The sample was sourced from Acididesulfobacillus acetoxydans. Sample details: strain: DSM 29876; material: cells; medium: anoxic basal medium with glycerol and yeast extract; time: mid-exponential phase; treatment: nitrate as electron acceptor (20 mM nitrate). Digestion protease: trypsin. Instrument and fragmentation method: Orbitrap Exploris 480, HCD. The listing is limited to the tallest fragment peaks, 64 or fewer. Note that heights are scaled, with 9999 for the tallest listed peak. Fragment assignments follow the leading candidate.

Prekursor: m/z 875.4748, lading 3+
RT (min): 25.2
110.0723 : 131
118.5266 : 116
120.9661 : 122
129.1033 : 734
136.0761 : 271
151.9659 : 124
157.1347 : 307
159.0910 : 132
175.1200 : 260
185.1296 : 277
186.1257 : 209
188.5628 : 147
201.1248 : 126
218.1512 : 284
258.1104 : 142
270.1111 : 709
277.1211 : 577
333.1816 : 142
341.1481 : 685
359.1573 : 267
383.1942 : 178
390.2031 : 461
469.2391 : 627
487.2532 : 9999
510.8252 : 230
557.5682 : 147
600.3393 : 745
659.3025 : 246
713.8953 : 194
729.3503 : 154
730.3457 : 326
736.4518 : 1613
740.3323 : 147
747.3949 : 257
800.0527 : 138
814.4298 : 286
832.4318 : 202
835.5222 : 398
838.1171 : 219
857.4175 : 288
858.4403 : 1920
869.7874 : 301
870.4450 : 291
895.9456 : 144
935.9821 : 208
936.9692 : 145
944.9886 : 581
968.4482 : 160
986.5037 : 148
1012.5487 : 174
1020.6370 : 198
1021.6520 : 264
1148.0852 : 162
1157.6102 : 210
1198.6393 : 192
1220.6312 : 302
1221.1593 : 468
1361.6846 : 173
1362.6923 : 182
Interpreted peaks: 736.4518 y6+; 944.9886 b17++; 835.5222 y7+; 157.1347 a2+; 185.1296 b2+; 136.0761 immonium Y; 175.1200 y1+; 510.8252 y9++; 186.1257 y3-H2O++; 935.9821 b17-H2O++; 1020.6370 y9+; 713.8953 y12++; 1198.6393 b11+; 1362.6923 b12+ iso1; 1012.5487 b10+; 1361.6846 b12+; 258.1104 internal GAE; 159.0910 immonium W; 110.0723 immonium H
Shortlist:
1. LAGAEIARTEWYNEGKVPLHTLR [high]
Molecular formula: C118H186N34O34 | Precursor mass error: +5.9 ppm | Intensity explained: 20% | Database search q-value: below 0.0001 | Source protein: Small ribosomal subunit protein uS3 (rpsC, A0A8S0XVA3) | Organism: Acididesulfobacillus acetoxydans | Observed mass: 2623.403 Da | Order not fixed by the main ion series: L1-A2, G3-E10, N13-E14, G15-K16, P18-L22